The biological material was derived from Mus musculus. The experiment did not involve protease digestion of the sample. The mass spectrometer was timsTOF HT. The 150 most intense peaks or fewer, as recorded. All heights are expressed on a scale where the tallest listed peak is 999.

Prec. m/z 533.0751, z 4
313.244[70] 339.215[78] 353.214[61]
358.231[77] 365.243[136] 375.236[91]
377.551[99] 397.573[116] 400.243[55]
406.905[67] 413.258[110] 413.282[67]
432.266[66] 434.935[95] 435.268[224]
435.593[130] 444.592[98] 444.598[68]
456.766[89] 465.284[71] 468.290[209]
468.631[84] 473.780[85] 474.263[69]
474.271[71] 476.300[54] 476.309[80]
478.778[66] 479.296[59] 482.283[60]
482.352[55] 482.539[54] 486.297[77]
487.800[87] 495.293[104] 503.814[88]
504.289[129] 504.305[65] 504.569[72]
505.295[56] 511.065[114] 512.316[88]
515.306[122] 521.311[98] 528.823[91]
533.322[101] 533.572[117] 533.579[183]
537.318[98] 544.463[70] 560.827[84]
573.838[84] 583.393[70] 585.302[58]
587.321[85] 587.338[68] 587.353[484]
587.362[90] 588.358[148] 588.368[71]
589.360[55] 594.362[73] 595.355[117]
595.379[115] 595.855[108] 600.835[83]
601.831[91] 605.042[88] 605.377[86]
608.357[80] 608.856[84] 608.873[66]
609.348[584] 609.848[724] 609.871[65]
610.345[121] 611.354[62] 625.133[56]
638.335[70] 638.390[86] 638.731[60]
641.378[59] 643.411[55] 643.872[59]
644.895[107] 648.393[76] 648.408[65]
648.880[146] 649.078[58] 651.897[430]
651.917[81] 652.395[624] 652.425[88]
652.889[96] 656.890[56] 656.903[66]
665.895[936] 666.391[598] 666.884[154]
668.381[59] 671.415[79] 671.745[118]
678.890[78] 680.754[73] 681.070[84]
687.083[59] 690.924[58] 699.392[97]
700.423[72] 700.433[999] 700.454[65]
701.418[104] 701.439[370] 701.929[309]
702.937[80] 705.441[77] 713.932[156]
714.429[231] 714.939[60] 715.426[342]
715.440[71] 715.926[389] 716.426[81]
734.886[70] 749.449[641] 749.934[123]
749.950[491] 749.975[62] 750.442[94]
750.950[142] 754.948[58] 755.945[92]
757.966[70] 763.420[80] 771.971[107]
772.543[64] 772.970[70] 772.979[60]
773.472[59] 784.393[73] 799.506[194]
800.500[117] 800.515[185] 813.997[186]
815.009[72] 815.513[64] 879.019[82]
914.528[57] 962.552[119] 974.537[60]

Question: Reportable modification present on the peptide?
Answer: No, nothing to report.

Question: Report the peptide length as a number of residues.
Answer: 18 amino acid residues.

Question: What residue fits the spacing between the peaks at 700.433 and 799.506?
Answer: gap=99.073; residue=valine (V); residue mass=99.068

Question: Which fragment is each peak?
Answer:
474.271: y4
587.353: y5 +I
700.433: y6 +L
799.506: y7 +V
656.903: y11^2
713.932: y12^2 +N
749.449: y13^2 +A
504.289: b4
609.348: b10^2
665.895: b11^2 +L
715.426: b12^2 +V
771.971: b13^2 +L
680.754: b17^3
648.393: y11-NH3^2
339.215: b3-H2O
478.778: b8-NH3^2
600.835: b10-NH3^2
656.890: b11-H2O^2
962.552: b16-NH3^2
476.300: a4
528.823: parent-NH3^4
505.295: b4+i
588.358: y5+i
589.360: y5+2i
609.848: b10^2+i
610.345: b10^2+2i
666.391: b11^2+i
701.439: y6+i
714.429: y12^2+i
715.926: b12^2+i
716.426: b12^2+2i
749.950: y13^2+i
800.515: y7+i

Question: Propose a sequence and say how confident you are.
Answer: RVTFKANRPFLVLIREVA, high

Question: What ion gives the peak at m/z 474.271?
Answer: m/z 474.271 is y4: the last 4 residues (REVA), charge 1+.

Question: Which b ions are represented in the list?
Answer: b4, b10, b11, b12, b13 and b17.